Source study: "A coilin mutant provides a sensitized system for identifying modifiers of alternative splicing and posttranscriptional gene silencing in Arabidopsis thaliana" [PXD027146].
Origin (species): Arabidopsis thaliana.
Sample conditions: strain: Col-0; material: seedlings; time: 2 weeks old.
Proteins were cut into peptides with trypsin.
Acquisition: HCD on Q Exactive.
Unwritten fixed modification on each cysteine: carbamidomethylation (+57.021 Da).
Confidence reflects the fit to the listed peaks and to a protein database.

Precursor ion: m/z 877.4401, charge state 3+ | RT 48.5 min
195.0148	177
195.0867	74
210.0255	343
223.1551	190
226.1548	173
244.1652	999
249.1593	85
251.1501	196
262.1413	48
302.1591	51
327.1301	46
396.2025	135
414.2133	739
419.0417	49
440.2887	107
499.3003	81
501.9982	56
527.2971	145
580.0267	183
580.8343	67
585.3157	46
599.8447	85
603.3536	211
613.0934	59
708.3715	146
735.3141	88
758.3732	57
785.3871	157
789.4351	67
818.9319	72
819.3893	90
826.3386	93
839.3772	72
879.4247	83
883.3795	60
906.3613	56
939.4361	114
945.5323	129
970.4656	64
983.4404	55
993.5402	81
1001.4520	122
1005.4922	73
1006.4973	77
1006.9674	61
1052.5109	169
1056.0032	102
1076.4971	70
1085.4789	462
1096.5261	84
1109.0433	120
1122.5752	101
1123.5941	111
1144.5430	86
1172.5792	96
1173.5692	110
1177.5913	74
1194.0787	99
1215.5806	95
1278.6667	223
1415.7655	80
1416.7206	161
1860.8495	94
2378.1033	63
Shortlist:
1. YLHICANETIHGVEFKDYPVPK (confidence 99%)
PTMs: only the fixed ones | Molecular formula: C121H180N30O34S | Monoisotopic mass: 2629.2999 Da | Explained intensity: 62% | Backbone bonds with an ion: 13 of 21 | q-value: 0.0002 | Precursor neutral mass: 2629.298 Da
Labelled peaks: int HG at 195.09, int LH-CO at 223.16, y2-H2O at 226.15, y2 at 244.17, a2 at 249.16, int LH at 251.15, b3-H2O at 396.20, b3 at 414.21, y4 at 440.29, a4 at 499.30, b4 at 527.30, y5 at 603.35, y12(2+) at 708.37, b6 at 758.37, y20(3+) at 785.39, b14(2+) at 819.39, b8-H2O at 983.44, y8 at 993.54, b8 at 1001.45, y18(2+) at 1052.51, b9-NH3 at 1085.48, y19(2+) at 1109.04, y9 at 1122.58, b19(2+) at 1144.54, y20(2+) at 1177.59, b20(2+) at 1194.08, b10 at 1215.58, y11 at 1278.67